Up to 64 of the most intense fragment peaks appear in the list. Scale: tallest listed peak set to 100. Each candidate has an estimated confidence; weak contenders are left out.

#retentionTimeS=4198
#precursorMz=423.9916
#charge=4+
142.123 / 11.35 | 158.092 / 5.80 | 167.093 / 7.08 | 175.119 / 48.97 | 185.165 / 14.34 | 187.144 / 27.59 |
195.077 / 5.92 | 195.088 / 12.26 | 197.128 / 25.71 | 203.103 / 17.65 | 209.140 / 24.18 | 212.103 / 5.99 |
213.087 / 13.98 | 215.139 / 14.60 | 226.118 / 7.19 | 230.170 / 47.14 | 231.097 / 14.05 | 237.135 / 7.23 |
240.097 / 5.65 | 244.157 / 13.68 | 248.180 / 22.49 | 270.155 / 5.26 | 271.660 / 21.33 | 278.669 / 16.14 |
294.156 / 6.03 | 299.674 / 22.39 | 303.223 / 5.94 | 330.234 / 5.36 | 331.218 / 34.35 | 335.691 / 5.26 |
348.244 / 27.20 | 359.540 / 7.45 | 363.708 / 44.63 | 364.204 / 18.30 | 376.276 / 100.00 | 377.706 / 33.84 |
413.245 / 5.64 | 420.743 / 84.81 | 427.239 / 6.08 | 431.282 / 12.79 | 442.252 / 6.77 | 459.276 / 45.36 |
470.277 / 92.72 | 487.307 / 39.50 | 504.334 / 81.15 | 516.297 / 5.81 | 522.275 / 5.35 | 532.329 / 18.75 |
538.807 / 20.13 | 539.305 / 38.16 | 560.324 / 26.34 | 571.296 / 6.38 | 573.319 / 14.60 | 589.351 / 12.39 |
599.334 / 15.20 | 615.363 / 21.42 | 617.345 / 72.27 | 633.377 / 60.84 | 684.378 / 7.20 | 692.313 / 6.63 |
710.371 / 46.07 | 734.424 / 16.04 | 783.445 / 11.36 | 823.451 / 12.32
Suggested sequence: [TMT6plex]-TQTGHVLGNPQRR
Chance of being right: 99%
PTMs: a TMT 6/10/11-plex tag on the N-terminus | Share of listed intensity explained: 54% | Protein match: E3 ubiquitin-protein ligase RNF213 (RNF213, Q63HN8) | Residues: 4553-4565 | Organism: Homo sapiens | Neutral mass: 1691.937 Da
Peak annotations:
* 175.119 = y1
* 278.669 = y4++
* 335.691 = y5++
* 364.204 = y6++
* 420.743 = y7++
* 470.277 = y8++
* 538.807 = y9++
* 359.540 = y9+++
* 331.218 = b1
* 459.276 = b2
* 560.324 = b3
* 617.345 = b4
* 377.706 = b5++
* 427.239 = b6++
* 158.092 = y1-NH3
* 539.305 = y4-NH3
* 270.155 = y4-NH3++
* 710.371 = y6-NH3
* 823.451 = y7-NH3
* 442.252 = b2-NH3
* 599.334 = b4-H2O
* 303.223 = a1
* 431.282 = a2
* 532.329 = a3
* 589.351 = a4
* 167.093 = internal-GH-CO
* 195.088 = internal-GH
* 209.140 = internal-HV-CO
* 212.103 = internal-NP
* 226.118 = internal-PQ
* 237.135 = internal-HV
* 294.156 = internal-GHV
* 230.170 = whole tag

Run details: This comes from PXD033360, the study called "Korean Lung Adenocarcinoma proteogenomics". The sample was taken from Homo sapiens. Experimental condition: material: lung tissue; clinical group: never-smoker lung adenocarcinoma without EGFR or ALK alteration; extract: tryptic peptides, high-pH reversed-phase fraction, global proteome; fraction: 18. Proteins were cut into peptides with trypsin. The spectra come from Q Exactive, and fragmentation was by HCD.